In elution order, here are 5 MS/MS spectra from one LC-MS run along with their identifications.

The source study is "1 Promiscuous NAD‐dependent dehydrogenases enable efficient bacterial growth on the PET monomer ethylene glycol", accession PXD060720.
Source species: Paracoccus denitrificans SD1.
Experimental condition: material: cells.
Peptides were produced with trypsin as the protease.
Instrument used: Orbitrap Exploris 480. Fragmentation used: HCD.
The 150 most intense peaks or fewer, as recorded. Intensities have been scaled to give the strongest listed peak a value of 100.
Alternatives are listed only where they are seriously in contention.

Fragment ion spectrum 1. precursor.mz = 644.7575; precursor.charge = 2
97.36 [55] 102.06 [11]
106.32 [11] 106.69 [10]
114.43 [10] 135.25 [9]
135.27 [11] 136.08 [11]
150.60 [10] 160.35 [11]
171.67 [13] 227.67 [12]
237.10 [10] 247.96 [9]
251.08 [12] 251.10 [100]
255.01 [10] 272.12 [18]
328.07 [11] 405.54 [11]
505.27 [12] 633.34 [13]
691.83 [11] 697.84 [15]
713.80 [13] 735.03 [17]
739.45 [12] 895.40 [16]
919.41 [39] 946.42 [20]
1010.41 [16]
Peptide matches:
* DYDDM[Oxidation]QTQTR (probable, 90%)
Molecular formula: C50H77N15O23S; Precursor error: -2.6 ppm; Backbone bonds with an ion: 4 of 9; Neutral mass: 1287.500 Da
Identified fragments:
| m/z | ion |
|---|---|
| 505.27 | y4 |
| 633.34 | y5 +Q |
| 895.40 | y7 +DM[Oxidation] |
| 1010.41 | y8 +D |
| 946.42 | y8-CH4SO |
| 251.10 | a2 |
| 136.08 | immonium Y |

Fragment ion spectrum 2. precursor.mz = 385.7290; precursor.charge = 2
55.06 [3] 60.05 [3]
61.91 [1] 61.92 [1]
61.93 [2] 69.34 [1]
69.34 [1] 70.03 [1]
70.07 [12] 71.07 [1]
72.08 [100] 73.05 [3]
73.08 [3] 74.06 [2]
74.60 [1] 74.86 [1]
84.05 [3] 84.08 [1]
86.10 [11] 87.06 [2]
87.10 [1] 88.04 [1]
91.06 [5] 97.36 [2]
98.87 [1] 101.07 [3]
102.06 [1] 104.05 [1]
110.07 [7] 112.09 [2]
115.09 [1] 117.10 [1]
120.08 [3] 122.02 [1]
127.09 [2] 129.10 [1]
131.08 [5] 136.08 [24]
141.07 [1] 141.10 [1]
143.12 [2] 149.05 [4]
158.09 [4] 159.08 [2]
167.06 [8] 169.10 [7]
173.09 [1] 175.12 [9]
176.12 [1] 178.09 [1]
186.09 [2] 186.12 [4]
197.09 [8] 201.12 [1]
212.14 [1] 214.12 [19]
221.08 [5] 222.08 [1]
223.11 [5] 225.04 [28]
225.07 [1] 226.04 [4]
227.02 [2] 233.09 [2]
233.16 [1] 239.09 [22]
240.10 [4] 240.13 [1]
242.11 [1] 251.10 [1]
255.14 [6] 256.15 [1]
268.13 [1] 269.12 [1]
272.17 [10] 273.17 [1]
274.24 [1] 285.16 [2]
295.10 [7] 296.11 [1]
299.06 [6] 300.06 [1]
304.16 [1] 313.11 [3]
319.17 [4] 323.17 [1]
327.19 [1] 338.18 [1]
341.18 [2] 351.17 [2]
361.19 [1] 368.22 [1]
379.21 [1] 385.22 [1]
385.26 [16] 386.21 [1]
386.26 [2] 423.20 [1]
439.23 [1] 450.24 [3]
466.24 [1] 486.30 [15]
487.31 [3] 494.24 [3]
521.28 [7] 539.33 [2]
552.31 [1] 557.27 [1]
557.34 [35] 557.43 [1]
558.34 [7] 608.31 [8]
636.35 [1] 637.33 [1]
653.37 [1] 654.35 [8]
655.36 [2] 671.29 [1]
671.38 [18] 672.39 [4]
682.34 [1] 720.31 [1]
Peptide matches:
* VNATLPR (secure, 99%)
Molecular formula: C33H59N11O10; Precursor error: -1.5 ppm; Backbone bonds with an ion: 5 of 6; Neutral mass: 769.443 Da
Identified fragments:
| m/z | ion |
|---|---|
| 175.12 | y1 +R |
| 272.17 | y2 +P |
| 486.30 | y4 +TL |
| 557.34 | y5 +A |
| 671.38 | y6 +N |
| 214.12 | b2 +VN |
| 285.16 | b3 +A |
| 158.09 | y1-NH3 |
| 255.14 | y2-NH3 |
| 539.33 | y5-H2O |
| 653.37 | y6-H2O |
| 654.35 | y6-NH3 |
| 327.19 | y6-H2O^2 |
| 197.09 | b2-NH3 |
| 268.13 | b3-NH3 |
| 186.12 | a2 |
| 173.09 | internal AT |
| 186.09 | internal NA |
| 70.07 | immonium P |
| 72.08 | immonium V |
| 74.06 | immonium T |
| 86.10 | immonium L/I |
| 87.06 | immonium N |
| 112.09 | immonium R-NH3 |
| 71.07 | immonium P 13C |
| 73.08 | immonium V 13C |
| 87.10 | immonium L/I 13C |
| 176.12 | y1 13C |
| 256.15 | y2-NH3 13C |
| 273.17 | y2 13C |
| 487.31 | y4 13C |
| 558.34 | y5 13C |
| 655.36 | y6-NH3 13C |
| 672.39 | y6 13C |
Probable co-eluting peptide: YSAAGFR (2+), giving b2 251.10, y3 379.21, y4 450.24, y5 521.28, y6 608.31

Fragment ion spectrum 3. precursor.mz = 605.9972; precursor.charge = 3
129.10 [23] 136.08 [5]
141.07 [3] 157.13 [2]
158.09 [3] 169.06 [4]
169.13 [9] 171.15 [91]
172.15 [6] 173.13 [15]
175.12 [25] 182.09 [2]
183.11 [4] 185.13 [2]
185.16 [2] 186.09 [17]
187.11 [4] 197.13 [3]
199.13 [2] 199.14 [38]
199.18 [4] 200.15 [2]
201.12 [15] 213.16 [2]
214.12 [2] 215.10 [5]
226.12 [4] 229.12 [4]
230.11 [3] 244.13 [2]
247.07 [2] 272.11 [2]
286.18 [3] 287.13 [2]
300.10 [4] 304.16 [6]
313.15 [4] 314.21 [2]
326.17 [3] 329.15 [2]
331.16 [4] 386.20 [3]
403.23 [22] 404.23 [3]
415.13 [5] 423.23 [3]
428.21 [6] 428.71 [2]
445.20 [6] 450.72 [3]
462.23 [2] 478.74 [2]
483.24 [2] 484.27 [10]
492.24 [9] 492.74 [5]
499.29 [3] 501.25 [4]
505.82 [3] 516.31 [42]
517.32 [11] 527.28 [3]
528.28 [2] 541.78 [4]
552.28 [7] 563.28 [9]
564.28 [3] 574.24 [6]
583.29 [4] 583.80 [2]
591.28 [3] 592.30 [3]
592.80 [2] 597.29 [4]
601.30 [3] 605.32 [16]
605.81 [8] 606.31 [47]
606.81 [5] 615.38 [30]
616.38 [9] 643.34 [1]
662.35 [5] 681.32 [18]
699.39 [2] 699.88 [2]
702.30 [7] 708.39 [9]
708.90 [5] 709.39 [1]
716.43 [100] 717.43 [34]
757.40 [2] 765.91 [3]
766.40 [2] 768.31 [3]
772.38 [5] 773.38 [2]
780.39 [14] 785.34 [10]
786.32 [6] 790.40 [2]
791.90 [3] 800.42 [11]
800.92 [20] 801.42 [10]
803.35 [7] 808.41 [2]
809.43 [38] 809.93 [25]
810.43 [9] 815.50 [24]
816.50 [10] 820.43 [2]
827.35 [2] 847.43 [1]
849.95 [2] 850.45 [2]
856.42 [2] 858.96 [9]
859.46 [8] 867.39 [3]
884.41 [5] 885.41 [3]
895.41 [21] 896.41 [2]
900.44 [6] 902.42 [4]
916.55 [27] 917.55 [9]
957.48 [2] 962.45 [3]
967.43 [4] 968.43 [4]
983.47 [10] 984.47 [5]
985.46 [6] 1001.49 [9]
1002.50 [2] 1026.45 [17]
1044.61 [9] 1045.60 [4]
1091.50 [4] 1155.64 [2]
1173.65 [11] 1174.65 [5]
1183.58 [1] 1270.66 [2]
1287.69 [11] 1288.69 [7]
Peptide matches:
* VVSDKNEQTVTVLVER (secure, 99%)
Molecular formula: C77H134N22O28; Precursor error: -2.2 ppm; Backbone bonds with an ion: 15 of 15; Neutral mass: 1814.970 Da
Identified fragments:
| m/z | ion |
|---|---|
| 175.12 | y1 +R |
| 304.16 | y2 +E |
| 403.23 | y3 +V |
| 516.31 | y4 +L |
| 615.38 | y5 +V |
| 716.43 | y6 +T |
| 815.50 | y7 +V |
| 916.55 | y8 +T |
| 1044.61 | y9 +Q |
| 1173.65 | y10 +E |
| 1287.69 | y11 +N |
| 708.39 | y12^2 +K |
| 765.91 | y13^2 +D |
| 809.43 | y14^2 +S |
| 858.96 | y15^2 +V |
| 199.14 | b2 +VV |
| 286.18 | b3 +S |
| 643.34 | b6 +DKN |
| 772.38 | b7 +E |
| 900.44 | b8 +Q |
| 450.72 | b8^2 |
| 1001.49 | b9 +T |
| 501.25 | b9^2 |
| 601.30 | b11^2 +VT |
| 158.09 | y1-NH3 |
| 287.13 | y2-NH3 |
| 386.20 | y3-NH3 |
| 499.29 | y4-NH3 |
| 1155.64 | y10-H2O |
| 1270.66 | y11-NH3 |
| 699.88 | y12-NH3^2 |
| 800.42 | y14-H2O^2 |
| 800.92 | y14-NH3^2 |
| 849.95 | y15-H2O^2 |
| 983.47 | b9-H2O |
| 984.47 | b9-NH3 |
| 492.24 | b9-H2O^2 |
| 541.78 | b10-H2O^2 |
| 1183.58 | b11-H2O |
| 592.30 | b11-H2O^2 |
| 171.15 | a2 |
| 173.13 | internal TV-CO |
| 183.11 | internal TV-H2O |
| 185.16 | internal VL-CO |
| 187.11 | internal VS |
| 201.12 | internal TV |
| 213.16 | internal VL |
| 229.12 | internal VE |
| 230.11 | internal QT |
| 244.13 | internal DK |
| 313.15 | internal SDK-H2O |
| 314.21 | internal TVL |
| 331.16 | internal SDK |
| 445.20 | internal SDKN |
| 172.15 | a2 13C |
| 200.15 | b2 13C |
| 404.23 | y3 13C |
| 517.32 | y4 13C |
| 592.80 | b11-H2O^2 13C |
| 616.38 | y5 13C |
| 708.90 | y12^2 13C |
| 709.39 | y12^2 13C2 |
| 717.43 | y6 13C |
| 766.40 | y13^2 13C |
| 773.38 | b7 13C |
| 801.42 | y14-NH3^2 13C |
| 809.93 | y14^2 13C |
| 810.43 | y14^2 13C2 |
| 816.50 | y7 13C |
| 850.45 | y15-H2O^2 13C |
| 859.46 | y15^2 13C |
| 917.55 | y8 13C |
| 1002.50 | b9 13C |
| 1174.65 | y10 13C |
| 1288.69 | y11 13C |

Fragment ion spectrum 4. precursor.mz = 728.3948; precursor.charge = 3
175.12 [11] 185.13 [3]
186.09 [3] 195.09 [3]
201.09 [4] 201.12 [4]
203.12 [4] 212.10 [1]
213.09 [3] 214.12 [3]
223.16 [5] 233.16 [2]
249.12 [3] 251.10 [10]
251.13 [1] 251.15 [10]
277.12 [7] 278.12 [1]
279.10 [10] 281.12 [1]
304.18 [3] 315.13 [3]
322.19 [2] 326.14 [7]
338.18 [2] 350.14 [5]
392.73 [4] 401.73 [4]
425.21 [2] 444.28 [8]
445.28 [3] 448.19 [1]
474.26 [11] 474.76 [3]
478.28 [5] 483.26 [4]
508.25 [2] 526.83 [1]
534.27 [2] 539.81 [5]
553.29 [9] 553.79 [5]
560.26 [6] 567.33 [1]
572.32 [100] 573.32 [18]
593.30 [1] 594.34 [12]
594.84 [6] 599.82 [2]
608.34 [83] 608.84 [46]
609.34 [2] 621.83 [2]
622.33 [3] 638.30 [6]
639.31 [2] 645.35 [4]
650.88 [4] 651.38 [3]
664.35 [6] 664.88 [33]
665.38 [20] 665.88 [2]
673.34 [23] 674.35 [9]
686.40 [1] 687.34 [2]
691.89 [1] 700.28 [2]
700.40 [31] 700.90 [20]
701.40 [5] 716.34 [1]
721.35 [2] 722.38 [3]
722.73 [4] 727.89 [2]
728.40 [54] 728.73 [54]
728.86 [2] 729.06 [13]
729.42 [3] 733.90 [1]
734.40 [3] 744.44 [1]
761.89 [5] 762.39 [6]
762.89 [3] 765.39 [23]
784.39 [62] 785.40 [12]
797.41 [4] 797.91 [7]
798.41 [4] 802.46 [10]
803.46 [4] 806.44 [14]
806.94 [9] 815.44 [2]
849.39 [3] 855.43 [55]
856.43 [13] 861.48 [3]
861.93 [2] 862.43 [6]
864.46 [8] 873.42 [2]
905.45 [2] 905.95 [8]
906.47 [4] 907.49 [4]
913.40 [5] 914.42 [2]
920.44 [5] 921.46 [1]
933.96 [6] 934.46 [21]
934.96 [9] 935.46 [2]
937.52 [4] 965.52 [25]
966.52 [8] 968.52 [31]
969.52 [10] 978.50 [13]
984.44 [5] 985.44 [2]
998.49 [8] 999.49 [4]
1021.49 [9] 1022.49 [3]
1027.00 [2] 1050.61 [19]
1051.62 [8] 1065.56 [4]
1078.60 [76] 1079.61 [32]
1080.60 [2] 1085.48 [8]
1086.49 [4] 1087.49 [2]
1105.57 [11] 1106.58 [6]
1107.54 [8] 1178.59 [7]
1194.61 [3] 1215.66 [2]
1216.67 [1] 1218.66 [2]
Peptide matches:
* RGQVLFTYLHLAPDPAQTR (secure, 99%)
Molecular formula: C99H155N29O27; Precursor error: -1.0 ppm; Backbone bonds with an ion: 9 of 18; Neutral mass: 2182.163 Da
Identified fragments:
| m/z | ion |
|---|---|
| 175.12 | y1 +R |
| 572.32 | y5 |
| 687.34 | y6 +D |
| 784.39 | y7 +P |
| 855.43 | y8 +A |
| 968.52 | y9 +L |
| 1105.57 | y10 +H |
| 553.29 | y10^2 |
| 1218.66 | y11 +L |
| 802.46 | b7 |
| 401.73 | b7^2 |
| 965.52 | b8 +Y |
| 483.26 | b8^2 |
| 1078.60 | b9 +L |
| 539.81 | b9^2 |
| 1215.66 | b10 +H |
| 608.34 | b10^2 |
| 664.88 | b11^2 +L |
| 700.40 | b12^2 +A |
| 806.44 | b14^2 +PD |
| 392.73 | b7-H2O^2 |
| 474.26 | b8-H2O^2 |
| 599.82 | b10-NH3^2 |
| 691.89 | b12-NH3^2 |
| 797.91 | b14-NH3^2 |
| 937.52 | a8 |
| 1050.61 | a9 |
| 722.73 | precursor-NH3^3 |
| 728.40 | precursor^3 |
| 185.13 | internal LA |
| 186.09 | internal GQ |
| 213.09 | internal PD |
| 223.16 | internal LH-CO |
| 249.12 | internal FT |
| 251.15 | internal LH |
| 322.19 | internal HLA |
| 474.76 | b8-H2O^2 13C |
| 553.79 | y10^2 13C |
| 573.32 | y5 13C |
| 608.84 | b10^2 13C |
| 609.34 | b10^2 13C2 |
| 665.38 | b11^2 13C |
| 665.88 | b11^2 13C2 |
| 700.90 | b12^2 13C |
| 701.40 | b12^2 13C2 |
| 728.73 | precursor^3 13C |
| 729.06 | precursor^3 13C2 |
| 785.40 | y7 13C |
| 806.94 | b14^2 13C |
| 856.43 | y8 13C |
| 966.52 | b8 13C |
| 969.52 | y9 13C |
| 1051.62 | a9 13C |
| 1079.61 | b9 13C |
| 1106.58 | y10 13C |
| 1216.67 | b10 13C |
Probable co-eluting peptide: DYAENVTADFGVR (2+), giving b2 279.10, b3 350.14, y4 478.28, y5 593.30, y6 664.35, y7 765.39, y8 864.46, y9 978.50, y10 1107.54

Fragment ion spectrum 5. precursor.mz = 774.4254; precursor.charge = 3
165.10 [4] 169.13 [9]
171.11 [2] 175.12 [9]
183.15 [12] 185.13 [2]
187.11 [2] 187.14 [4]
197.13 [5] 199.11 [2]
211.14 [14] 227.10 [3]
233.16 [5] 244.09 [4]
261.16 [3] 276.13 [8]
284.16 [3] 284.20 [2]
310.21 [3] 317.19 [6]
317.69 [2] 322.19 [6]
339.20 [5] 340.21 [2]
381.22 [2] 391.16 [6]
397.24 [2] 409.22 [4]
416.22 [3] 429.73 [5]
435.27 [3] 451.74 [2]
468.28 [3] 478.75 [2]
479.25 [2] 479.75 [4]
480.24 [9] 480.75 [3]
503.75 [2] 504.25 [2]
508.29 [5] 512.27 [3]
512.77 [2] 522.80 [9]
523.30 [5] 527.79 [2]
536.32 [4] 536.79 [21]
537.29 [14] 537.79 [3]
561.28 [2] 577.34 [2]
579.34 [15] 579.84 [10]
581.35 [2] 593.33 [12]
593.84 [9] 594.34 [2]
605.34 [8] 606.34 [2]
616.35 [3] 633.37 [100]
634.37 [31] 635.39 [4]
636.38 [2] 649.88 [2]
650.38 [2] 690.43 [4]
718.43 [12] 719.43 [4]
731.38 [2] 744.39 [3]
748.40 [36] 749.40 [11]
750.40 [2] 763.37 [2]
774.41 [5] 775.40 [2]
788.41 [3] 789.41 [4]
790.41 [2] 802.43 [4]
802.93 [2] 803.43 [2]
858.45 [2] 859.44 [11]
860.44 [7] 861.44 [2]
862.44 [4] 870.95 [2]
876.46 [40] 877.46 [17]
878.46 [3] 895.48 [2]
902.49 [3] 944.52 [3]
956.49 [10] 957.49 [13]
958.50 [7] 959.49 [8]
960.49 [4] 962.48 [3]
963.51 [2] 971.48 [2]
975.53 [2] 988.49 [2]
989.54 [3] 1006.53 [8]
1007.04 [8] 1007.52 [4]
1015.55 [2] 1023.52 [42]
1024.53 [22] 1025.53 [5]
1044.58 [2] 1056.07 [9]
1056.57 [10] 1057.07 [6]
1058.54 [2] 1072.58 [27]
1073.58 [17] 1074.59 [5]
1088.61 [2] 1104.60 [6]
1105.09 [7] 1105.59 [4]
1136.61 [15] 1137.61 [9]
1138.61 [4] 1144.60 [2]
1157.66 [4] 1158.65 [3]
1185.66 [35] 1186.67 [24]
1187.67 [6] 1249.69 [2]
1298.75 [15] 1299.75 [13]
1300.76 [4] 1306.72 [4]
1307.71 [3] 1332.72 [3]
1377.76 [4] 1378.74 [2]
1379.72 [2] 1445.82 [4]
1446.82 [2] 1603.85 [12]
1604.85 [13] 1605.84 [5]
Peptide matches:
* LPVSLAHPEAGLLFQDPTLFR (secure, 99%)
Molecular formula: C109H169N27O29; Precursor error: -1.5 ppm; Backbone bonds with an ion: 18 of 20; Neutral mass: 2320.254 Da
Identified fragments:
| m/z | ion |
|---|---|
| 175.12 | y1 +R |
| 322.19 | y2 +F |
| 435.27 | y3 +L |
| 536.32 | y4 +T |
| 633.37 | y5 +P |
| 317.19 | y5^2 |
| 748.40 | y6 +D |
| 876.46 | y7 +Q |
| 1023.52 | y8 +F |
| 512.27 | y8^2 |
| 1136.61 | y9 +L |
| 1249.69 | y10 +L |
| 1306.72 | y11 +G |
| 1377.76 | y12 +A |
| 1603.85 | y14 +PE |
| 802.43 | y14^2 |
| 870.95 | y15^2 +H |
| 1006.53 | y18^2 +SLA |
| 1056.07 | y19^2 +V |
| 1104.60 | y20^2 +P |
| 211.14 | b2 +LP |
| 310.21 | b3 +V |
| 397.24 | b4 +S |
| 718.43 | b7 +LAH |
| 944.52 | b9 +PE |
| 1015.55 | b10 +A |
| 508.29 | b10^2 |
| 1072.58 | b11 +G |
| 536.79 | b11^2 |
| 1185.66 | b12 +L |
| 593.33 | b12^2 |
| 1298.75 | b13 +L |
| 649.88 | b13^2 |
| 1445.82 | b14 +F |
| 616.35 | y5-NH3 |
| 731.38 | y6-NH3 |
| 858.45 | y7-H2O |
| 859.44 | y7-NH3 |
| 429.73 | y7-H2O^2 |
| 503.75 | y8-NH3^2 |
| 862.44 | y15-NH3^2 |
| 527.79 | b11-H2O^2 |
| 183.15 | a2 |
| 690.43 | a7 |
| 1044.58 | a11 |
| 1157.66 | a12 |
| 169.13 | internal PV-CO |
| 171.11 | internal GL |
| 185.13 | internal LA |
| 187.11 | internal VS |
| 197.13 | internal PV |
| 199.11 | internal PT |
| 227.10 | internal PE |
| 233.16 | internal LF-CO |
| 244.09 | internal QD |
| 261.16 | internal LF |
| 276.13 | internal FQ |
| 284.16 | internal PVS |
| 284.20 | internal GLL |
| 391.16 | internal FQD |
| 409.22 | internal SLAH |
| 468.28 | internal PVSLA |
| 605.34 | internal PVSLAH |
| 317.69 | y5^2 13C |
| 504.25 | y8-NH3^2 13C |
| 512.77 | y8^2 13C |
| 537.29 | b11^2 13C |
| 537.79 | b11^2 13C2 |
| 593.84 | b12^2 13C |
| 594.34 | b12^2 13C2 |
| 606.34 | internal PVSLAH 13C |
| 634.37 | y5 13C |
| 650.38 | b13^2 13C |
| 719.43 | b7 13C |
| 749.40 | y6 13C |
| 750.40 | y6 13C2 |
| 802.93 | y14^2 13C |
| 803.43 | y14^2 13C2 |
| 860.44 | y7-NH3 13C |
| 861.44 | y7-NH3 13C2 |
| 877.46 | y7 13C |
| 878.46 | y7 13C2 |
| 1007.04 | y18^2 13C |
| 1024.53 | y8 13C |
| 1025.53 | y8 13C2 |
| 1056.57 | y19^2 13C |
| 1057.07 | y19^2 13C2 |
| 1073.58 | b11 13C |
| 1074.59 | b11 13C2 |
| 1105.09 | y20^2 13C |
| 1105.59 | y20^2 13C2 |
| 1137.61 | y9 13C |
| 1138.61 | y9 13C2 |
| 1186.67 | b12 13C |
| 1187.67 | b12 13C2 |
| 1299.75 | b13 13C |
| 1300.76 | b13 13C2 |
| 1307.71 | y11 13C |
| 1446.82 | b14 13C |
| 1604.85 | y14 13C |